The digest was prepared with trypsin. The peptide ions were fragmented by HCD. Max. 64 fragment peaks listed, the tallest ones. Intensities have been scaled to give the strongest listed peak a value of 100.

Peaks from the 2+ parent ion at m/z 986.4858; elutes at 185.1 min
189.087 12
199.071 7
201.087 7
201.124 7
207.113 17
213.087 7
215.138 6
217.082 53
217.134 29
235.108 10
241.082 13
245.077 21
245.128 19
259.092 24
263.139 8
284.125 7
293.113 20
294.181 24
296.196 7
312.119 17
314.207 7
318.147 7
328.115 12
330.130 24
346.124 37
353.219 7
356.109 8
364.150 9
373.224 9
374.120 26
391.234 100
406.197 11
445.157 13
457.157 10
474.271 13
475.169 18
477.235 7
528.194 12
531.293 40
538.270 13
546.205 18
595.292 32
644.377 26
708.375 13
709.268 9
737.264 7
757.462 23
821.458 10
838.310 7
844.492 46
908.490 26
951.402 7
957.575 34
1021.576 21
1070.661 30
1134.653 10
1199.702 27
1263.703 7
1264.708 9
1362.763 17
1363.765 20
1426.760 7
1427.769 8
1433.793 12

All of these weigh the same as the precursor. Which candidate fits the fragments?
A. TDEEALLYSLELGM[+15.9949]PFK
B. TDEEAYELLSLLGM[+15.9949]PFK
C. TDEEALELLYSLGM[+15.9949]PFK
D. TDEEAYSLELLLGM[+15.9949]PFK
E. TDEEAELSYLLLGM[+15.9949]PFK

TDEEAYELLSLLGM[+15.9949]PFK, candidate B.

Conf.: 0.99
Matched peaks: 189.087 [a2]; 199.071 [b2-H2O]; 201.087 [int EA]; 201.124 [int LS]; 207.113 [int AY-CO]; 217.082 [b2]; 217.134 [int PF-CO]; 235.108 [int AY]; 241.082 [int EE-H2O]; 245.077 [int DE]; 245.128 [int PF]; 259.092 [int EE]; 293.113 [int YE]; 294.181 [y2]; 296.196 [int LLS-H2O]; 312.119 [int EEA-H2O]; 314.207 [int LLS]; 318.147 [int LGM[+15.9949]]; 328.115 [b3-H2O]; 330.130 [int EEA]; 346.124 [b3]; 356.109 [int DEE-H2O]; 364.150 [int EAY]; 373.224 [y3-H2O]; 374.120 [int DEE]; 391.234 [y3]; 406.197 [int YEL]; 445.157 [int DEEA]; 457.157 [b4-H2O]; 474.271 [y4-CH4SO]; 475.169 [b4]; 477.235 [int AYEL]; 528.194 [b5-H2O]; 531.293 [y5-CH4SO]; 538.270 [y4]; 546.205 [b5]; 595.292 [y5]; 644.377 [y6-CH4SO]; 708.375 [y6]; 709.268 [b6]; 757.462 [y7-CH4SO]; 821.458 [y7]; 838.310 [b7]; 844.492 [y8-CH4SO]; 908.490 [y8]; 951.402 [b8]; 957.575 [y9-CH4SO]; 1021.576 [y9]; 1070.661 [y10-CH4SO]; 1134.653 [y10]; 1199.702 [y11-CH4SO]; 1263.703 [y11]; 1264.708 [y11 13C]; 1362.763 [y12-CH4SO]; 1363.765 [y12-CH4SO 13C]; 1426.760 [y12]; 1427.769 [y12 13C]